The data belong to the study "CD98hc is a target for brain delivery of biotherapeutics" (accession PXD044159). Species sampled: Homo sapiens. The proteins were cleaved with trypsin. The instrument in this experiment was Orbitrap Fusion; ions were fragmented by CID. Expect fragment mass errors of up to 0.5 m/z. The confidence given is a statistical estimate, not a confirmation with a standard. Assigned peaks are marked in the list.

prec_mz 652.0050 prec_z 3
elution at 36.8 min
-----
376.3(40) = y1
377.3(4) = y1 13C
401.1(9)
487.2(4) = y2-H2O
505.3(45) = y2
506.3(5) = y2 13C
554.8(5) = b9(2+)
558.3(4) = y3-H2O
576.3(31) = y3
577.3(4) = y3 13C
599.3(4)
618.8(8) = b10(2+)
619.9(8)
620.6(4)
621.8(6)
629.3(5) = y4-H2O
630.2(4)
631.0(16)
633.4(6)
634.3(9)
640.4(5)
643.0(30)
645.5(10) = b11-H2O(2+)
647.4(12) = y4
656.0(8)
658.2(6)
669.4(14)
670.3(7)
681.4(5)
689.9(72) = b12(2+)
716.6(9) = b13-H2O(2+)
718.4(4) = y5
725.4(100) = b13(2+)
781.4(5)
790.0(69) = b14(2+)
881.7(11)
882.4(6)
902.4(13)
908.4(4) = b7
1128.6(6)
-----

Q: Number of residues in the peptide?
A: Residues: 15.

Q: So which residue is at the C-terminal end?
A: Lysine [K].

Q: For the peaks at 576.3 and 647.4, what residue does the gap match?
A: The distance between the peaks is 71.1, which fits the residue mass of alanine (A), 71.0.

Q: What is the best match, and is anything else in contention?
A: HLC[Carbamidomethyl]QQLQAEQAAAEK[TMT6plex] 99%

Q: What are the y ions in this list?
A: y1, y2, y3, y4 and y5.